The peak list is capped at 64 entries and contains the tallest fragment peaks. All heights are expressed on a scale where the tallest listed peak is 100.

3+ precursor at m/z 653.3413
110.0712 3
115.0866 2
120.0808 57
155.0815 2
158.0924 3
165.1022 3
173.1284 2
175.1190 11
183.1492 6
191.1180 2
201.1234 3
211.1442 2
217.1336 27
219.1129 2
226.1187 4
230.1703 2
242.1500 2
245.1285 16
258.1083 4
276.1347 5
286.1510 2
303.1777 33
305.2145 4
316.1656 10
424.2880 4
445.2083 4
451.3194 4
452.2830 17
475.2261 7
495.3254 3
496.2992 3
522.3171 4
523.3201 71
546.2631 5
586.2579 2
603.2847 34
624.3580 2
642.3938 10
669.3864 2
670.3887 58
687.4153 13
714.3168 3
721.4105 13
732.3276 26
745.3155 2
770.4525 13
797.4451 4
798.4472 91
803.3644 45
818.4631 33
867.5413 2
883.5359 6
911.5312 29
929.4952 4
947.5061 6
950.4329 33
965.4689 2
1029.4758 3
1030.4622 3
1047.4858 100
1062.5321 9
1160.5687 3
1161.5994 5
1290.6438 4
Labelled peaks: 175.1190: y1, 303.1777: y3, 475.2261: y5, 546.2631: y6, 603.2847: y7, 732.3276: y8, 803.3644: y9, 950.4329: y10, 1047.4858: y11, 1160.5687: y12, 452.2830: b1, 523.3201: b2, 670.3887: b3, 798.4472: b4, 911.5312: b5, 158.0924: y1-NH3, 286.1510: y3-NH3, 586.2579: y7-NH3, 714.3168: y8-H2O, 1029.4758: y11-H2O, 1030.4622: y11-NH3, 424.2880: a1, 495.3254: a2, 642.3938: a3, 770.4525: a4, 883.5359: a5, 183.1492: LP-CO internal, 191.1180: AF-CO internal, 211.1442: LP internal, 217.1336: PF-CO internal, 219.1129: AF internal, 242.1500: QL internal, 245.1285: PF internal, 258.1083: AEG internal, 276.1347: FQ internal, 316.1656: PFA internal, 445.2083: PFAE internal, 120.0808: Imm-F, 305.2145: whole tag
Likeliest peptide: (tmtpro)-FAFQLPFAEGAGDGAR
Estimated confidence: very strong
Error: +0.1 ppm; Backbone bonds with an ion: 13 of 15; Source protein: Protein phosphatase 1, regulatory subunit 3F (Ppp1r3f, A0A8I6AHW4); Protein positions: 242-257; Species: Rattus norvegicus; Neutral mass: 1957.002 Da; Residues the ladder does not order: G12-D13, G14-A15

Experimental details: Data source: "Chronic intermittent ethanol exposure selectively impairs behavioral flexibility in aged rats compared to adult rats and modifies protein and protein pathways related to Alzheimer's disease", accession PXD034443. The specimen is from Rattus norvegicus. The sample: material: hippocampus; time: young adult (8 weeks old at start); tmt mix: ethanol gavage and water gavage rats; fraction: 14. The sample was digested using trypsin. Acquisition was done on Q Exactive HF.